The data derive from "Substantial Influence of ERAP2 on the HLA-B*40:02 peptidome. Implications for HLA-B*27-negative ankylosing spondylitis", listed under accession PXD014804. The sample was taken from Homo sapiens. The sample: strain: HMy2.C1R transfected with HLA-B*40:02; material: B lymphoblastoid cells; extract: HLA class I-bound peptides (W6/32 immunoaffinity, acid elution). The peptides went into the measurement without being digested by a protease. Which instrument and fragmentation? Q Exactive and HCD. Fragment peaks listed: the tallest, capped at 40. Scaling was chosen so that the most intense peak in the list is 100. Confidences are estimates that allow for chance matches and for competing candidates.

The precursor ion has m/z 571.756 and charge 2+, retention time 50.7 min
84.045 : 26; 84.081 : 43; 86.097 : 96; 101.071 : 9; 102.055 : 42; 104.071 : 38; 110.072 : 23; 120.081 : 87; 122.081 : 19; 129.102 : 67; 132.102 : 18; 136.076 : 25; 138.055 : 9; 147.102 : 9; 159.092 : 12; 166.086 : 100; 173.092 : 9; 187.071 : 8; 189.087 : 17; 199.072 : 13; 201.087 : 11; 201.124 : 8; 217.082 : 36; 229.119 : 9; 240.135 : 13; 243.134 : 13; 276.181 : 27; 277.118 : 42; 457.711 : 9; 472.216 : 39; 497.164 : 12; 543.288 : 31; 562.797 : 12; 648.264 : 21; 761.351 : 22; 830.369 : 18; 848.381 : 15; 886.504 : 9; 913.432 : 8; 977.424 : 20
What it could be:
1) KEM[Oxidation]QDLSEF - 0.99
Mods: oxidation on M3 | Elemental formula: C48H75N11O19S | Calculated monoisotopic mass: 1141.4961 Da | Bond coverage: 4 of 8 | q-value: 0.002 | Organism: Homo sapiens | Neutral mass: 1141.497 Da | Stretches of unproven order: K1-D5
Assignments:
m/z 84.045: imm E-H2O
m/z 84.081: imm K-NH3
m/z 86.097: imm L/I
m/z 101.071: imm Q
m/z 102.055: imm E
m/z 120.081: imm F
m/z 166.086: y1
m/z 189.087: internal SE-CO
m/z 199.072: internal SE-H2O
m/z 201.124: internal LS
m/z 217.082: internal SE
m/z 229.119: internal DL
m/z 240.135: b2-H2O
m/z 277.118: y2-H2O
m/z 648.264: b5
m/z 761.351: b6
m/z 830.369: b7-H2O
m/z 848.381: b7
m/z 913.432: b8-CH4SO
m/z 977.424: b8